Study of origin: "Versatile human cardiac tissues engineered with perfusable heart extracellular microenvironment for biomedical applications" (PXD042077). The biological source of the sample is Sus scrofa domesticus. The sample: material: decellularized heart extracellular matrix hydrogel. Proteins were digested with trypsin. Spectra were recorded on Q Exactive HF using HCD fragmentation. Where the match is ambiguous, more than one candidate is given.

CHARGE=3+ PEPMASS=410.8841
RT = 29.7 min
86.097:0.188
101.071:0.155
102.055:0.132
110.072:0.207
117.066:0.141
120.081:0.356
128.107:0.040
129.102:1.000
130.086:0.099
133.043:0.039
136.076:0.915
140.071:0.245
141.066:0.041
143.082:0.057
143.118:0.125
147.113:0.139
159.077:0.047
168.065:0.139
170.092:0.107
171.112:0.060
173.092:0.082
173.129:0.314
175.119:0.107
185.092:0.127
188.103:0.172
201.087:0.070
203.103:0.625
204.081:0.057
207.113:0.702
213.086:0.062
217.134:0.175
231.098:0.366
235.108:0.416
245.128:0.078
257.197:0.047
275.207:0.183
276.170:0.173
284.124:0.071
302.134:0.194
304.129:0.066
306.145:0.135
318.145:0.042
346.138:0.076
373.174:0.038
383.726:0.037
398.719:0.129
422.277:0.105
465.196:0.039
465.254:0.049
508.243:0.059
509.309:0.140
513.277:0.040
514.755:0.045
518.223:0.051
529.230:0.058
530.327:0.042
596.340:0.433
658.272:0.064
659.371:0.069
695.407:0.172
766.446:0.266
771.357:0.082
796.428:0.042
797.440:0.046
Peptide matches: {"TEAYAVSSFKK": "99%"}
Formula: C56H87N13O18; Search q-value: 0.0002; Observed mass: 1229.630 Da
Peaks accounted for: y1 147.113; y2 275.207; y3 422.277; y4 509.309; y5 596.340; y6 695.407; y7 766.446; y7 2+ 383.726; y8 2+ 465.254; b2 231.098; b3 302.134; b4 465.196; y1-H2O 129.102; y1-NH3 130.086; y2-H2O 257.197; b2-H2O 213.086; b3-H2O 284.124; b5-H2O 518.223; a2 203.103; internal AV-CO 143.118; internal AV 171.112; internal EA-CO 173.092; internal EA 201.087; internal AY-CO 207.113; internal AY 235.108; internal FK 276.170; internal AYA 306.145; immonium E 102.055; immonium F 120.081; immonium Y 136.076